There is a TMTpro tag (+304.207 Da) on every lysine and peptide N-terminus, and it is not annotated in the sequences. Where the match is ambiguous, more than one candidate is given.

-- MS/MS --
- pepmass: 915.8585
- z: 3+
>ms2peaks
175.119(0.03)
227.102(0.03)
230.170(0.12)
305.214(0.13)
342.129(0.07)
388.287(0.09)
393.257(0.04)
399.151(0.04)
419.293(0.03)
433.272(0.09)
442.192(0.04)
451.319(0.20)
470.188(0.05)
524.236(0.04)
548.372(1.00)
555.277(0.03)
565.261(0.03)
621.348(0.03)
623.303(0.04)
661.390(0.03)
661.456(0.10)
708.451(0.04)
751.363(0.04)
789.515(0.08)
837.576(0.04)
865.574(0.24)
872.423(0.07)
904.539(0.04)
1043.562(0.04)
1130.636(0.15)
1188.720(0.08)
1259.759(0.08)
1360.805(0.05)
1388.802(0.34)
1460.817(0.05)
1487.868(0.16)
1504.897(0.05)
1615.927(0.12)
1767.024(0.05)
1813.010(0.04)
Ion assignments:
- y1+ +K, 451.319
- y2+ +P, 548.372
- y3+ +L, 661.456
- y5+ +GA, 789.515
- y6+ +D, 904.539
- y8+ +PE, 1130.636
- b1+ +Q, 433.272
- b2+ +K, 865.574
- b5+ +PPE, 1188.720
- b6+ +A, 1259.759
- b7+ +E, 1388.802
- b8+ +V, 1487.868
- b9+ +Q, 1615.927
- a2+, 837.576
- a7+, 1360.805
- int PE, 227.102
- int PED, 342.129
- int PEDG, 399.151
- int QPED, 470.188
- int PPEAE, 524.236
- int PPEAEV, 623.303
- whole tag, 305.214
Likeliest peptide: QKPPEAEVQPEDGALPK (firm, 99%)
Mods: only the fixed ones
Chemical formula: C104[13C]21H204N24[15N]6O37
Monoisotopic mass: 2744.5530 Da
Cleavages seen: 12 of 16
Protein: A-kinase anchor protein 5 (Akap5, D3YVF0)
Species: Mus musculus
Residues the ladder does not order: P3-E5, P10-E11, G13-A14

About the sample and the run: The biological material was derived from Mus musculus. Experimental condition: strain: C57BL/6J; genotype: wild type; mixed in run: ages 6, 15, 24 and 30 months. The digest was prepared with trypsin. The measurements were made on Orbitrap Fusion Lumos.